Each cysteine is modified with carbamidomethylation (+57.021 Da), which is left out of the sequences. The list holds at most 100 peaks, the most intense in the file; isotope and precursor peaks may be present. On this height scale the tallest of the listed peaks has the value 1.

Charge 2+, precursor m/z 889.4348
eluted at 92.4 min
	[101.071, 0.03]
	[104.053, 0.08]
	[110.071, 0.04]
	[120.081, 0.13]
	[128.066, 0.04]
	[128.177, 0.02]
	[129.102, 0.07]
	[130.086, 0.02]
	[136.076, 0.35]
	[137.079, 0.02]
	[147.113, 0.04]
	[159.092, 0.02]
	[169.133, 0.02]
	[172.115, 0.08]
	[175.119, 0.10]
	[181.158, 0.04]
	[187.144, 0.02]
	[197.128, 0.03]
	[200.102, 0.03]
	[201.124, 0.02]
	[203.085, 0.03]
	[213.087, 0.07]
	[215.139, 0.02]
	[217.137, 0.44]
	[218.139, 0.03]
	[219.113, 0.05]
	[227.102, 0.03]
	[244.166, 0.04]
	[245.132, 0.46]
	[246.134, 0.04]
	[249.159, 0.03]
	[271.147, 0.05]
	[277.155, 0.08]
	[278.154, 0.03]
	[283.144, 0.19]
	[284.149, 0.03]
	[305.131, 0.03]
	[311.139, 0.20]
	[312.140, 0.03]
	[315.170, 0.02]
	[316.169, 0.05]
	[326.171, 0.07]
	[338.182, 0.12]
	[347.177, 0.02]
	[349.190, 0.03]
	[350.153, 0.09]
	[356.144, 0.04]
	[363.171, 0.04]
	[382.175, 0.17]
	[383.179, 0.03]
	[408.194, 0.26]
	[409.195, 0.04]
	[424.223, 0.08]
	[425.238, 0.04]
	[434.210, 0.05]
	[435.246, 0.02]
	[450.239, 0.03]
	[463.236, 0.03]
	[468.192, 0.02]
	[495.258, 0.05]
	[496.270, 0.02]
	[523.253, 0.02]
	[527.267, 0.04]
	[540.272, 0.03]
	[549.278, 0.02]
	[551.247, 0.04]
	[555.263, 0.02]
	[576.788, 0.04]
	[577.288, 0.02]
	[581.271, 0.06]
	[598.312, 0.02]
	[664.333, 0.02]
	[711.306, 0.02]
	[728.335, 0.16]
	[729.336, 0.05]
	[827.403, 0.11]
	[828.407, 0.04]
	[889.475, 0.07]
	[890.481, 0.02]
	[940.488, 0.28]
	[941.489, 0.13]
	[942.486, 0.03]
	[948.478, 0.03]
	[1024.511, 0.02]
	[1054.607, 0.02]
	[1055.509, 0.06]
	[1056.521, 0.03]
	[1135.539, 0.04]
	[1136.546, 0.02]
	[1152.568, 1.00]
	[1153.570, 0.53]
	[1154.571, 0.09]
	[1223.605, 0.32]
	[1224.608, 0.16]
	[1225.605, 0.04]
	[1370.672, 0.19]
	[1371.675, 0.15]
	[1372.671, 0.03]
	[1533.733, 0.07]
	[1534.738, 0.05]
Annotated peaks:
175.119 → y1
338.182 → y2
581.271 → y4
728.335 → y5
827.403 → y6
940.488 → y7
1055.509 → y8
1152.568 → y9
576.788 → y9++
1223.605 → y10
1370.672 → y11
1533.733 → y12
245.132 → b2
408.194 → b3
555.263 → b4
711.306 → y5-NH3
1135.539 → y9-NH3
217.137 → a2
527.267 → a4
213.087 → int(PD)
219.113 → int(FA)
249.159 → int(LY-CO)
277.155 → int(LY)
283.144 → int(YF-CO)
311.139 → int(YF)
326.171 → int(PDL)
382.175 → int(YFA)
424.223 → int(LYF)
425.238 → int(PDLV)
495.258 → int(LYFA)
104.053 → immonium M
120.081 → immonium F
136.076 → immonium Y
137.079 → immonium Y 13C
218.139 → a2 13C
246.134 → b2 13C
284.149 → int(YF-CO) 13C
312.140 → int(YF) 13C
383.179 → int(YFA) 13C
409.195 → b3 13C
577.288 → y9++ 13C
729.336 → y5 13C
828.407 → y6 13C
941.489 → y7 13C
942.486 → y7 13C2
1056.521 → y8 13C
1136.546 → y9-NH3 13C
1153.570 → y9 13C
1154.571 → y9 13C2
1224.608 → y10 13C
1225.605 → y10 13C2
1371.675 → y11 13C
1372.671 → y11 13C2
1534.738 → y12 13C
Peptide: MLYFAPDLVFNEYR
Assignment confidence: 99%
Close rivals: nothing close
Modified residues: none
Chemical formula: C85H120N18O22S
Calculated monoisotopic mass: 1776.8545 Da
Share of listed intensity explained: 82%
Bond coverage: 11 of 13
Taxon: Homo sapiens

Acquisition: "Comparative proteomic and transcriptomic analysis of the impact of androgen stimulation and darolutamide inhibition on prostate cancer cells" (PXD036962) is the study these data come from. The material is from Homo sapiens. Sample details: strain: VCaP; material: prostate cancer cell line. The protease here was trypsin. The instrument in this experiment was Q Exactive Plus; ions were fragmented by HCD.